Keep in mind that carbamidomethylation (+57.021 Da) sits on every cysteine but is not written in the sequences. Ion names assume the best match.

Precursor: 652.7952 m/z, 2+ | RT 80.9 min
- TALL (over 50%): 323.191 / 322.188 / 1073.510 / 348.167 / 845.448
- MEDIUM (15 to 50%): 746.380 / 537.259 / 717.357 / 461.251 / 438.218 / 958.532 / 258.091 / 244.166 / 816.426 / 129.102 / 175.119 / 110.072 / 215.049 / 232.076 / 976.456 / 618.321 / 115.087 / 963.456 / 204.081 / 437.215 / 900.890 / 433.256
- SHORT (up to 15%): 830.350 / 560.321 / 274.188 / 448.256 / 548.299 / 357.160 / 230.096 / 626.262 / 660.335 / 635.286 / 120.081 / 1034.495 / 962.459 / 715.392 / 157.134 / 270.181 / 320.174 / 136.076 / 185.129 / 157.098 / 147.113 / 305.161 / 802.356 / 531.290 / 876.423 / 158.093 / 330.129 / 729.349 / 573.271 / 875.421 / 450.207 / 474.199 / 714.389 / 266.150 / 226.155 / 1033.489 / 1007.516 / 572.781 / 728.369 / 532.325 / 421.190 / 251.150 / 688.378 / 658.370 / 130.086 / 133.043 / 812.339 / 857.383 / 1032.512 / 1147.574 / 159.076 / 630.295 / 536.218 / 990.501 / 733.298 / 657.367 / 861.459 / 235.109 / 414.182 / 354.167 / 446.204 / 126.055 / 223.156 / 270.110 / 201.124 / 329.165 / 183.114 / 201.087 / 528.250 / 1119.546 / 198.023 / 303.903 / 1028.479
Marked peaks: {"147.113": "y1 +K", "244.166": "y2 +P", "448.256": "y4 +GF", "660.335": "y6 +PD", "717.357": "y7 +G", "816.426": "y8 +V", "976.456": "y9 +C", "1073.510": "y10 +P", "537.259": "y10(2+)", "232.076": "b2 +AC", "129.102": "y1-H2O", "130.086": "y1-NH3", "226.155": "y2-H2O", "528.250": "y10-H2O(2+)", "204.081": "a2", "270.110": "int(GPD)", "357.160": "int(PCV)", "414.182": "int(PCVG)", "626.262": "int(PCVGPD)", "120.081": "imm F", "133.043": "imm C(cam)"}
What it could be: {"ACPCVGPDGFPK": 0.99}
Modified residues: only the fixed ones
Explained intensity: 27%
Cleavages seen: 8 of 11
From protein: Mucin-5B (MUC5B, Q9HC84)
Protein positions: 5411-5422
Protein's organism: Homo sapiens
Residues whose order the peaks leave open: A1-C2, P7-D8, G9-F10

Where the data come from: Sample from Homo sapiens. Conditions of this sample: material: stimulated saliva; extract: LysC and trypsin digest; method: nano-LC C18 reversed phase, Q Exactive HF, top12 DDA HCD. For these spectra the fragmentation method was HCD.